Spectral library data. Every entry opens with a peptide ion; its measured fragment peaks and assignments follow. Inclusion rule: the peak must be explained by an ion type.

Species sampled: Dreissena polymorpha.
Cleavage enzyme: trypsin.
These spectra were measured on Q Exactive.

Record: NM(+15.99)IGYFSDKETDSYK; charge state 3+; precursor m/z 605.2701
{1219.547, 8} (y10); {1072.477, 21} (b9);
{985.442, 9} (y8); {870.420, 12} (y7);
{742.319, 17} (b6); {720.319, 37} (y12 2+);
{613.283, 16} (y5); {610.273, 17} (y10 2+);
{427.205, 5} (y7-NH3 2+); {397.208, 16} (y3);
{311.171, 8} (b3-CH4SO); {310.177, 6} (y2);
{262.085, 31} (b2); {198.088, 10} (b2-CH4SO);
{147.113, 34} (y1); {136.076, 70} (imm Y);
{130.087, 26} (y1-NH3); {129.102, 100} (y1-H2O)
P(correct): 0.99

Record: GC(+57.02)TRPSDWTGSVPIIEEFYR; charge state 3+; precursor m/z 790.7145
{1205.512, 13} (b11); {1187.491, 24} (b11-H2O);
{1066.556, 100} (y8); {969.499, 11} (y7);
{960.407, 10} (b8); {856.423, 32} (y6);
{774.317, 18} (b7); {743.337, 14} (y5);
{614.293, 10} (y4); {533.786, 7} (y8 2+);
{485.250, 9} (y3); {175.119, 21} (y1)
P(correct): 0.99

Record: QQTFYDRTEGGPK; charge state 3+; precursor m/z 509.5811
{1022.484, 4} (y9); {842.406, 4} (y8-NH3);
{635.804, 33} (y11 2+); {633.285, 17} (b11-H2O 2+);
{627.297, 4} (y11-NH3 2+); {604.765, 9} (b10-H2O 2+);
{585.282, 27} (y10 2+); {511.749, 45} (y9 2+);
{503.577, 32} (parent-H2O 3+); {430.217, 10} (y8 2+);
{372.703, 15} (y7 2+); {358.206, 13} (y4);
{341.143, 9} (b3-NH3); {301.185, 10} (y3);
{244.165, 24} (y2); {240.097, 26} (b2-NH3);
{239.113, 12} (b2-H2O); {226.155, 6} (y2-H2O);
{212.102, 13} (int. GGP); {147.113, 33} (y1);
{136.076, 34} (imm Y); {130.086, 25} (y1-NH3);
{129.102, 100} (y1-H2O); {120.081, 34} (imm F)
P(correct): 0.99

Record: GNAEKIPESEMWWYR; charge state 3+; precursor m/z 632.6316
{1283.548, 52} (y9); {1057.459, 39} (y7);
{1055.500, 9} (b10); {970.422, 15} (y6);
{841.380, 59} (y5); {710.341, 100} (y4);
{613.328, 37} (b6); {596.307, 25} (b6-NH3);
{524.261, 88} (y3); {507.235, 9} (y3-NH3);
{443.175, 9} (int. PESE); {442.267, 21} (int. AEKI);
{372.152, 16} (b4); {371.228, 6} (int. EKI);
{355.125, 14} (b4-NH3); {338.181, 34} (y2);
{321.156, 11} (y2-NH3); {258.145, 12} (int. EK);
{243.108, 13} (b3); {240.133, 25} (int. EK-H2O);
{227.103, 19} (int. PE); {217.081, 16} (int. ES);
{199.108, 16} (int. PE-CO); {199.072, 14} (int. ES-H2O);
{175.119, 61} (y1); {172.071, 45} (b2);
{159.091, 83} (imm W); {158.093, 17} (y1-NH3);
{155.045, 24} (b2-NH3); {136.076, 32} (imm Y)
P(correct): 0.99